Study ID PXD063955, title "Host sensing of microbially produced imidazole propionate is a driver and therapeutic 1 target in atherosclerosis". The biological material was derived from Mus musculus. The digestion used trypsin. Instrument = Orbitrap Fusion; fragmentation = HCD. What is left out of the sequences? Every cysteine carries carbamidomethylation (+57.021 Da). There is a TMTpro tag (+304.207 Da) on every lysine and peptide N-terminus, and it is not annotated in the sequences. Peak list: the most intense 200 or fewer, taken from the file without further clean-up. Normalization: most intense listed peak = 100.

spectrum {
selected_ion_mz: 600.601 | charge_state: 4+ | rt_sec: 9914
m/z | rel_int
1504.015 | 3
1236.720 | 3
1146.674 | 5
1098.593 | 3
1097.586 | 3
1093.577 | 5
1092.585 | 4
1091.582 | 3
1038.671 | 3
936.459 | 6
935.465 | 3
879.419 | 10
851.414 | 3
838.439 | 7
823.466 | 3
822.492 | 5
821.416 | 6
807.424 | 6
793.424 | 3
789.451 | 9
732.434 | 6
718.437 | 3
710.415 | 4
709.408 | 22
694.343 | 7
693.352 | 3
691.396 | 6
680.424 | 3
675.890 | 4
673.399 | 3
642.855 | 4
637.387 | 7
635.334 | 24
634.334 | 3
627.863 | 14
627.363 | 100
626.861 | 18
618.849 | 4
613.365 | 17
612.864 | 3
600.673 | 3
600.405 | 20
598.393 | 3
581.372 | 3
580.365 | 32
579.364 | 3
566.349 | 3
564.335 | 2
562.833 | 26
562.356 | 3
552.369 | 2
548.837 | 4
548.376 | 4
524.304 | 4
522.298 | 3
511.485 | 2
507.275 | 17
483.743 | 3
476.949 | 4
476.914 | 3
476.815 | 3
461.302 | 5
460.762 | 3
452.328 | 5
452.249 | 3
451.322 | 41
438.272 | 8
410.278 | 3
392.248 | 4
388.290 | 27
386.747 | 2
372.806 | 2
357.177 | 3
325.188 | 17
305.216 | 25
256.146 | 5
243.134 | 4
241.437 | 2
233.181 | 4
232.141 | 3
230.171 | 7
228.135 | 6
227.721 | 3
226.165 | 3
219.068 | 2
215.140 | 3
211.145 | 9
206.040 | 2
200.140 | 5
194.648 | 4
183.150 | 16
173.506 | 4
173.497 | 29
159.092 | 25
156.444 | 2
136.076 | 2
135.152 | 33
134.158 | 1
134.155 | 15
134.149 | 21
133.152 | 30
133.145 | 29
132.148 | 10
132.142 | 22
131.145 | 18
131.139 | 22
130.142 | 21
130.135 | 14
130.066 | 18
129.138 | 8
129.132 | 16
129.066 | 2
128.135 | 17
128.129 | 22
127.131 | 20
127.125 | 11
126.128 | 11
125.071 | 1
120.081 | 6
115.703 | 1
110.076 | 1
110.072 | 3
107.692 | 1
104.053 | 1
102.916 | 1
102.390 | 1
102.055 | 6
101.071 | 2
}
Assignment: SDQWKPLNLEEK
Estimated confidence: very strong, 99%
Calculated monoisotopic mass: 2398.3678 Da | Bonds covered: 11 of 11 | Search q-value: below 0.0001 | Protein match: Eukaryotic translation initiation factor 4 gamma 1 (Eif4g1, Q6NZJ6) | Protein positions: 602-613 | Measured neutral mass: 2398.375 Da | Stretches of unproven order: none
Fragment annotation:
101.071: Q immonium
102.055: E immonium
126.128: reporter
127.125: reporter
127.131: reporter
128.129: reporter
128.135: reporter
129.132: reporter
129.138: reporter
130.135: reporter
130.142: reporter
131.139: reporter
131.145: reporter
132.142: reporter
132.148: reporter
133.145: reporter
133.152: reporter
134.149: reporter
134.155: reporter
134.158: reporter
135.152: reporter
159.092: W immonium
183.150: internal PL-28
200.140: internal LN-28
211.145: internal PL
215.140: internal LE-28
226.165: y1^2+
228.135: internal LN
243.134: internal LE
305.216: whole tag
325.188: internal PLN
357.177: internal NLE
392.248: b1
438.272: internal PLNL
451.322: y1
452.328: y1 iso1
507.275: b2
562.356: y2-18
580.365: y2
581.372: y2 iso1
618.849: b5-17^2+
627.363: b5^2+
627.863: b5^2+ iso1
635.334: b3
675.890: b6^2+
691.396: y3-18
709.408: y3
710.415: y3 iso1
732.434: b7^2+
789.451: b8^2+
793.424: a4
821.416: b4
822.492: y4
1146.674: y7